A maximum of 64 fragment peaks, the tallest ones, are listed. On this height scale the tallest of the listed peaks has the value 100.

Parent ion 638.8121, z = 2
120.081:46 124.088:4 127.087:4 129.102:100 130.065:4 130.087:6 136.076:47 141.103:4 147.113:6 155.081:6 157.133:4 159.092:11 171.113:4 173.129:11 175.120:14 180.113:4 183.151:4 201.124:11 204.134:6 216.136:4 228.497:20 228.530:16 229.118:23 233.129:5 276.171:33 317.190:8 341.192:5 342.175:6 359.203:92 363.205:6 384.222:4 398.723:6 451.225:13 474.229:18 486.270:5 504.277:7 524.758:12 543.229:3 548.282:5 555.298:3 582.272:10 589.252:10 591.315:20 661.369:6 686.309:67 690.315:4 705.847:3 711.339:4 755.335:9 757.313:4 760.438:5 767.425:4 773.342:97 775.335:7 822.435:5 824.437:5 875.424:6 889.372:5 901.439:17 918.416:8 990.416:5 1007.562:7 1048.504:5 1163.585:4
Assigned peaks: 773.34: y7; 359.20: y3; 686.31: y6; 120.08: imm. F; 276.17: internal FK; 229.12: b2; 591.32: b5; 474.23: y4; 901.44: y8; 175.12: y1; 451.23: y8²⁺; 524.76: y9²⁺; 201.12: a2; 589.25: y5; 582.27: y10²⁺; 755.34: y7-H2O; 918.42: b8; 504.28: b4; 342.18: y3-NH3; 363.21: internal FKS; 486.27: b4-H2O; 1048.50: y9; 341.19: y3-H2O; 216.14: internal KS
Rank 1: LDFKSPDDPSR
Reliability: near certain
Also possible: none found
Chemical formula: C55H85N15O20 | Share of listed intensity explained: 59% | Species: Homo sapiens | Observed mass: 1275.610 Da

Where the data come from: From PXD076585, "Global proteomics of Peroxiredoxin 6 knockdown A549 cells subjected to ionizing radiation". Sample: Homo sapiens. Conditions of this sample: strain: A549; material: cells. The proteins were cleaved with trypsin. Spectra from Orbitrap Exploris 480, fragmentation method HCD.